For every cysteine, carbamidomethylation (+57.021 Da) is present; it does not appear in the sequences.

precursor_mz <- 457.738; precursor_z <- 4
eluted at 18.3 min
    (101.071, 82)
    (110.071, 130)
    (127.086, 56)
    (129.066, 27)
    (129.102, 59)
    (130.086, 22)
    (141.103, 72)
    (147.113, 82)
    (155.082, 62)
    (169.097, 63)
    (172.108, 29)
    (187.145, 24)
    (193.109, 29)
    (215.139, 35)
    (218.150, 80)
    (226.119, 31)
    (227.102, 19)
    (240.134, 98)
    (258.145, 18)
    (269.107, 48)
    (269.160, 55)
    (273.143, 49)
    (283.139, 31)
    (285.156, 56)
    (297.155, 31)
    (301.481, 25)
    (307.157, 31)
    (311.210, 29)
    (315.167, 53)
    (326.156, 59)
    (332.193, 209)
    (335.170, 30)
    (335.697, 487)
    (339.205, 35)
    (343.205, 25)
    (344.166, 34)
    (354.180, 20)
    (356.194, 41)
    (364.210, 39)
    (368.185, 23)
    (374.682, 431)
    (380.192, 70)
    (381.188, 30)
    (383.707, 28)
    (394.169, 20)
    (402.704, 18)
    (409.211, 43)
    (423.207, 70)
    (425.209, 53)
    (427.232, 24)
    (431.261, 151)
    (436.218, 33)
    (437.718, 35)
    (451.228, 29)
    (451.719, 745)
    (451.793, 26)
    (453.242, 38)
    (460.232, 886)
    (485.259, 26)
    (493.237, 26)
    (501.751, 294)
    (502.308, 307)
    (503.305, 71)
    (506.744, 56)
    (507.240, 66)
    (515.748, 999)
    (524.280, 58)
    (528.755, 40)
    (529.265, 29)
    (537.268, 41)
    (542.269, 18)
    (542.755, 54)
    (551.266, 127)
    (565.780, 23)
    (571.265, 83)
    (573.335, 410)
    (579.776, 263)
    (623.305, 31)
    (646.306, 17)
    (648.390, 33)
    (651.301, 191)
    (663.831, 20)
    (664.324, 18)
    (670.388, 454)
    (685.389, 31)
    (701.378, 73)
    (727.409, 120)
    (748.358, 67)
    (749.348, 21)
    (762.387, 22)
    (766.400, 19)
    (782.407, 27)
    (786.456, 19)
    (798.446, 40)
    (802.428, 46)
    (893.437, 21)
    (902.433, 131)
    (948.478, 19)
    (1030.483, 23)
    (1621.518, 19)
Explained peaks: y1 = 147.113; y2 = 218.150; y3 = 332.193; y4 = 431.261; y6 = 573.335; y7 = 670.388; y7^2 = 335.697; y8 = 727.409; y8^2 = 364.210; y9 = 798.446; b2 = 269.107; b3 = 425.209; b5 = 651.301; b5^2 = 326.156; b6 = 748.358; b6^2 = 374.682; b7^2 = 423.207; b8 = 902.433; b8^2 = 451.719; b8^3 = 301.481; b9 = 1030.483; b9^2 = 515.748; b9^3 = 344.166; b10^2 = 551.266; b11^2 = 579.776; y1-18 = 129.102; y1-17 = 130.086; y3-17 = 315.167; b9-18^2 = 506.744; b9-17^2 = 507.240; b10-17^2 = 542.755; b11-17^2 = 571.265; a5 = 623.305; int. PG-28 = 127.086; int. AG = 129.066; int. PA-28 = 141.103; int. PG = 155.082; int. PA = 169.097; int. AGP = 226.119; int. PE = 227.102; int. PAA = 240.134; int. PGQ = 283.139; int. AVN = 285.156; int. AGPA = 297.155; int. PAAV = 339.205; int. PGQA = 354.180; int. AAVN = 356.194; int. PPGQ = 380.192; int. PPGQA = 451.228; int. PAAVN = 453.242; int. PAAVNA = 524.280; imm(Q) = 101.071; imm(H) = 110.071
Assignment: HMRPEPPGQAGPAAVNAK
ID confidence: very strong
Mods: none
Theoretical neutral mass: 1826.9210 Da
Intensity explained: 71%
Residues the ladder does not order: H1-M2, P4-E5

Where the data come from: Experimental condition: run type: standard. Precursors were fragmented using HCD. Sample: chemically synthesised peptides.